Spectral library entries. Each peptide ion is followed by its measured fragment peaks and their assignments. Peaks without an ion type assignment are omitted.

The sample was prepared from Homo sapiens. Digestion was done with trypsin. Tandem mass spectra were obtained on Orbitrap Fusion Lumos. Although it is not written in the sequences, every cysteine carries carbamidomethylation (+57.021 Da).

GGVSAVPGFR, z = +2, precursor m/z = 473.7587
120.081; 98 [imm F]
131.082; 51 [internal SA-CO]
158.092; 31 [y1-NH3]
159.076; 70 [internal SA]
169.097; 79 [internal VS-H2O]
169.133; 32 [internal VP-CO]
175.119; 143 [y1]
186.124; 55 [a3]
187.108; 62 [internal VS]
197.128; 37 [internal VP]
214.118; 124 [b3]
240.134; 57 [internal VSA-H2O]
258.145; 80 [internal VSA]
283.140; 50 [b4-H2O]
288.169; 30 [y5^2]
301.150; 70 [b4]
344.193; 41 [a5]
354.177; 144 [b5-H2O]
372.187; 118 [b5]
459.234; 111 [y4-NH3]
476.261; 1000 [y4]
575.330; 344 [y5]
646.367; 396 [y6]
733.399; 853 [y7]
Estimated confidence: 0.99